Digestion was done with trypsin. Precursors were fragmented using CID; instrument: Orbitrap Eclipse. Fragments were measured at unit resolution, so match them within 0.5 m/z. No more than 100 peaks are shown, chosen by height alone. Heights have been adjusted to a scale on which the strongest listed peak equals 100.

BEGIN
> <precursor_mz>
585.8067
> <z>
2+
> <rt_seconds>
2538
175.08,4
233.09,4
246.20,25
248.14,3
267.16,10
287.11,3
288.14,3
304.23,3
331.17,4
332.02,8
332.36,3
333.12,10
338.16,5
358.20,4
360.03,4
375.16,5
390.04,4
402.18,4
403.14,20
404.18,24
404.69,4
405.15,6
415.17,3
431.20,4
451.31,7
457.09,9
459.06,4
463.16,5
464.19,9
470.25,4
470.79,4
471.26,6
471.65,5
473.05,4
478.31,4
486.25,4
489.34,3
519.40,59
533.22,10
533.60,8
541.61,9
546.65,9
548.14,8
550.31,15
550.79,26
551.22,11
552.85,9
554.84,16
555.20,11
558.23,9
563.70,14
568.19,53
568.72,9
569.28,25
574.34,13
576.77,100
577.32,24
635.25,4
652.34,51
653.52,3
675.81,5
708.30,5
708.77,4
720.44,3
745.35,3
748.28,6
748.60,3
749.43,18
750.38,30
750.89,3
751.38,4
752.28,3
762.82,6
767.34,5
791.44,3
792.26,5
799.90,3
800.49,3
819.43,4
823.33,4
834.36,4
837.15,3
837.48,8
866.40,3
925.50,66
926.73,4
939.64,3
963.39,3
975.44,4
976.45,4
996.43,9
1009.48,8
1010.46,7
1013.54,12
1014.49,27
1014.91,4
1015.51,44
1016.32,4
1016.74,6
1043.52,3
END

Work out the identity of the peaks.
175.08: y(1)
246.20: y(2)
358.20: y(3)-NH3
404.18: b(1)
471.26: y(4)-H2O
489.34: y(4)
519.40: b(2)
576.77: parent-H2O 2+
652.34: y(5)
653.52: y(5) M+1
749.43: y(6)-H2O
750.38: y(6)-NH3
767.34: y(6)
925.50: b(5)
996.43: b(6)

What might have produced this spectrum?
(tmtpro)-VDYNEAR 99%